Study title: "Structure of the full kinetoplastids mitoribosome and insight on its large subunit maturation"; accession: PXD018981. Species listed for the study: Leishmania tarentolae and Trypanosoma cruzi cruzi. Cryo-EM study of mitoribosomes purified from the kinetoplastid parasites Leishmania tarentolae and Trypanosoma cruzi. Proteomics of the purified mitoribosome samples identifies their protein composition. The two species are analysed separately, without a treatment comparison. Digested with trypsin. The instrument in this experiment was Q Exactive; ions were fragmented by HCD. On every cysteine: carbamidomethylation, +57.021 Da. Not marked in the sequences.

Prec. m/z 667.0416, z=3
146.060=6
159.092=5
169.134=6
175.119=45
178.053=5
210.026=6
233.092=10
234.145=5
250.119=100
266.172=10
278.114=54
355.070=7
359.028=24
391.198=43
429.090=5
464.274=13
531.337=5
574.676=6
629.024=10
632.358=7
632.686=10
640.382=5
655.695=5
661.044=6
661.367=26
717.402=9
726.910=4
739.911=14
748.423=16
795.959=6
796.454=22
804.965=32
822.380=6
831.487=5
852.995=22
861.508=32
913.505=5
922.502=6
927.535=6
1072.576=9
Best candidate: NYLLSERPVPLGEISRR (secure)
PTMs: none | Molecular formula: C88H147N27O26 | Calculated mass: 1998.1011 Da | Matched intensity: 79% | Bonds covered: 9 of 16 | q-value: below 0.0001 | Taxon: Leishmania tarentolae | Precursor neutral mass: 1998.103 Da | Residues the ladder does not order: S5-E6, R7-V9, P10-L11, G12-E13, I14-R16
Fragment assignments: y(1) 175.119 | a(2) 250.119 | y(4)²⁺ 266.172 | b(2) 278.114 | b(3) 391.198 | y(8)²⁺ 464.274 | y(4) 531.337 | y(15)³⁺ 574.676 | y(16)³⁺ 629.024 | y(11)²⁺ 640.382 | precursor-H2O³⁺ 661.044 | precursor-NH3³⁺ 661.367 | y(6) 717.402 | y(13)-NH3²⁺ 739.911 | y(13)²⁺ 748.423 | y(14)-H2O²⁺ 795.959 | y(14)-NH3²⁺ 796.454 | y(14)²⁺ 804.965 | y(15)-NH3²⁺ 852.995 | y(15)²⁺ 861.508 | y(8) 927.535 | b(9) 1072.576